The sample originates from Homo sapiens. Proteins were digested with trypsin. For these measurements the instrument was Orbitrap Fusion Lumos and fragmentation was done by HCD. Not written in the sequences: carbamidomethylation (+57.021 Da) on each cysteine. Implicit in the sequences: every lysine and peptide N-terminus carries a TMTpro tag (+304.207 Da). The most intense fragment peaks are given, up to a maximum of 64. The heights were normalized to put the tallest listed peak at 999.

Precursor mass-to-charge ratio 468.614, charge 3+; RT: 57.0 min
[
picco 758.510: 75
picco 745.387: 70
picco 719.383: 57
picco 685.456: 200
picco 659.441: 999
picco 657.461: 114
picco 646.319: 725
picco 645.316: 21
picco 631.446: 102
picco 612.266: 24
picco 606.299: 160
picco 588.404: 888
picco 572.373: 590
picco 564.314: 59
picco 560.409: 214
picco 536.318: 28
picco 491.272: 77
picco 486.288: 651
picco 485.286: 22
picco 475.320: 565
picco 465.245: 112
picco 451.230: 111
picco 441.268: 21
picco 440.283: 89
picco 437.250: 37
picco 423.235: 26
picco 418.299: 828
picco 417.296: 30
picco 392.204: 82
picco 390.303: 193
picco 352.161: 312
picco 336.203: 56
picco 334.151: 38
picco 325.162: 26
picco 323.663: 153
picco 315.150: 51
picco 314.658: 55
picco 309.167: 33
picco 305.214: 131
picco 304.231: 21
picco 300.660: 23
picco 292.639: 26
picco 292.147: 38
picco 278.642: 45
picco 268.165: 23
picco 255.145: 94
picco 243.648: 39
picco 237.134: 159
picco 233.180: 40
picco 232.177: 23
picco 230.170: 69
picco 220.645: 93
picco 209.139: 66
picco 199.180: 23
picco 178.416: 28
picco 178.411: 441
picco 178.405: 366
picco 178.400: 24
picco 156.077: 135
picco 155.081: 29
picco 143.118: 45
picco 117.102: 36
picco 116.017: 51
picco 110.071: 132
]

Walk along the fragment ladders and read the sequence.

Neutral precursor mass: 1402.820 Da, from m/z 468.614 at charge 3+.

y series | from C-terminus | start H2O + H+ (19.018):
y1 156.077: +137.059 = H
y2 255.145: +99.068 = V
y3 392.204: +137.059 = H
y4 491.272: +99.068 = V
y5 606.299: +115.027 = D
y6 719.383: +113.084 = L/I
Taking the last y ion from MH+ leaves 684.44 = a stretch of undetermined residues

b ladder from the N-terminus, baseline proton = 1.007:
b1 418.299: +417.292 = L/I with the terminal +304.21
b3 572.373: +154.074 = a gap, perhaps G + P
b4 685.456: +113.083 = L/I

These steps get as far as L<154.074>LLDVHVH, leaving the gaps open. L is written for L/I.

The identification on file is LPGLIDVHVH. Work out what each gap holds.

Gap 154.074 -> PG (154.074)
Peptide mass: 1402.826 Da (calculated).

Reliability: firm, 98%
Annotated peaks:
- 110.071: H immonium
- 156.077: y1
- 237.134: y2-H2O
- 255.145: y2
- 268.165: int(PGL)
- 305.214: tag ion
- 336.203: int(VHV)
- 352.161: int(DVH)
- 390.303: a1
- 392.204: y3
- 418.299: b1
- 441.268: int(LIDV)
- 451.230: int(DVHV)
- 465.245: int(IDVH)
- 491.272: y4
- 572.373: b3
- 606.299: y5
- 657.461: a4
- 685.456: b4
- 719.383: y6